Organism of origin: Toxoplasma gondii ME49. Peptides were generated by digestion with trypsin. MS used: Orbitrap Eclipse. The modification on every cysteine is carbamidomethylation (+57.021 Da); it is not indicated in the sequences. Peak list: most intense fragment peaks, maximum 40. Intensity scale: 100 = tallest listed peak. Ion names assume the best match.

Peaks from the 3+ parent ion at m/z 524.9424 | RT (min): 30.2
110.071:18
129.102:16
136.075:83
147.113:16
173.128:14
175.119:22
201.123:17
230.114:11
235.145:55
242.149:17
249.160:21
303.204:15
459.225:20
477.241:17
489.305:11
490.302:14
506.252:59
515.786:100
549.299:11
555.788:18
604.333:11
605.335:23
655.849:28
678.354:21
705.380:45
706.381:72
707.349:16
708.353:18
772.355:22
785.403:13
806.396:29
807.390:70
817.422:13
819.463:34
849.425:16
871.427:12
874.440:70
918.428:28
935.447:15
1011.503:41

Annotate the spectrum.
175.12: y1 +R, 817.42: y7, 874.44: y8 +G, 1011.50: y9 +H, 506.25: y9²⁺, 555.79: y10²⁺ +V, 655.85: y12²⁺ +TV, 705.38: y13²⁺ +V, 235.15: a2, 110.07: imm(H), 136.08: imm(Y)

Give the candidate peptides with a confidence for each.
YVTVVHGGLNQTER
Posterior probability: 0.99